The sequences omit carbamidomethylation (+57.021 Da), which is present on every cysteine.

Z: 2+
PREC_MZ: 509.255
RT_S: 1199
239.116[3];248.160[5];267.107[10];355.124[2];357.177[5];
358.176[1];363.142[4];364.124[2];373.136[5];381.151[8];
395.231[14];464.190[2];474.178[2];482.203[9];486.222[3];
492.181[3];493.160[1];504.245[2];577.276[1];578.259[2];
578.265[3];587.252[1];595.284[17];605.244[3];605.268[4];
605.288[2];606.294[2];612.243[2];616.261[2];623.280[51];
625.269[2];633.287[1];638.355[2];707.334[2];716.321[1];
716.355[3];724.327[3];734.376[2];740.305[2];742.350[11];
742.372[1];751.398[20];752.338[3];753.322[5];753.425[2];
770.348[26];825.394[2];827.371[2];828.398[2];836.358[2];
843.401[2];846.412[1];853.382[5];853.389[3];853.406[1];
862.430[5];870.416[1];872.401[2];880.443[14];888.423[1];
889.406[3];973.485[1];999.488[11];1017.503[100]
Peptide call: HENEIFTK 99%
PTMs: none; Theoretical neutral mass: 1016.4927 Da; Share of listed intensity explained: 79%; Bonds covered: 5 of 7; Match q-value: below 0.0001; Protein's organism: Chryseobacterium nematophagum; Neutral mass: 1016.495 Da
Assigned peaks: 239.116 a2, 248.160 y2, 267.107 b2, 355.124 int. ENE-H2O, 357.177 int. NEI, 363.142 b3-H2O, 364.124 b3-NH3, 373.136 int. ENE, 381.151 b3, 395.231 y3, 486.222 int. ENEI, 492.181 b4-H2O, 504.245 int. NEIF, 595.284 a5, 605.268 b5-H2O, 623.280 b5, 734.376 y6-NH3, 742.350 a6, 751.398 y6, 752.338 b6-H2O, 753.322 b6-NH3, 770.348 b6, 853.382 b7-H2O, 862.430 y7-H2O, 880.443 y7, 1017.503 precursor

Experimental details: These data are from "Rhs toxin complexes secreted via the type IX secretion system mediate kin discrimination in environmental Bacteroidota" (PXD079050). Biological source: Chryseobacterium nematophagum. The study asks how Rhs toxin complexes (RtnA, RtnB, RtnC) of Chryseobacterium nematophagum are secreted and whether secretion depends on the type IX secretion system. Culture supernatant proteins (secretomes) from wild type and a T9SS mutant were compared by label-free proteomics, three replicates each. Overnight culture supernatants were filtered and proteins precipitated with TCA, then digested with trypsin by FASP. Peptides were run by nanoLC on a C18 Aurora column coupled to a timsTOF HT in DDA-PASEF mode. Sample conditions: material: culture supernatant (secreted proteins); genotype: wild type; time: overnight culture; extract: TCA precipitation. Enzyme: trypsin. The instrument was timsTOF HT.